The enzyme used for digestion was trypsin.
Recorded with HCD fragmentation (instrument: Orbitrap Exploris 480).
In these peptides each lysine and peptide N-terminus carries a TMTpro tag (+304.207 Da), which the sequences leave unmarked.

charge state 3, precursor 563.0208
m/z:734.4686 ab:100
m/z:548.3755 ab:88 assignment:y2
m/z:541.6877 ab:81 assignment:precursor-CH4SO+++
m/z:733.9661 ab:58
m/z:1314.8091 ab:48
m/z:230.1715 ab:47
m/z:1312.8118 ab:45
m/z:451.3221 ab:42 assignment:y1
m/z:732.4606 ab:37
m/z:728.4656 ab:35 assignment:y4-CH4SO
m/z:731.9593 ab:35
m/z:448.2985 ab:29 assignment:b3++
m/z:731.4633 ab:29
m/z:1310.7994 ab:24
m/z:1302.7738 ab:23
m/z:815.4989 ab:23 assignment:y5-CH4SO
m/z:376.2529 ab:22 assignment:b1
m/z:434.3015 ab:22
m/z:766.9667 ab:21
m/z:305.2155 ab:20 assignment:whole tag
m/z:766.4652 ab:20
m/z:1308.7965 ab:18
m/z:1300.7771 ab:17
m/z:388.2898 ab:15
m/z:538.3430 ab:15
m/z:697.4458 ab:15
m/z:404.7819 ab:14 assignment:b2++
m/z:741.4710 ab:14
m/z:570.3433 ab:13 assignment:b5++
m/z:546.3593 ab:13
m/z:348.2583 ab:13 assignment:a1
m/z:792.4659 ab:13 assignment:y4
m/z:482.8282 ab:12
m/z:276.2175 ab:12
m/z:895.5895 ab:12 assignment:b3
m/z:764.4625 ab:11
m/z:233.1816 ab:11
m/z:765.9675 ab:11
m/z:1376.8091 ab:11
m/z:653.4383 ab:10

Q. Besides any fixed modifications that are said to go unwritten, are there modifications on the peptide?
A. Yes, the peptide carries oxidation on M5.

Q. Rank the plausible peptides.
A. AKSPM[+15.9949]PK - 99%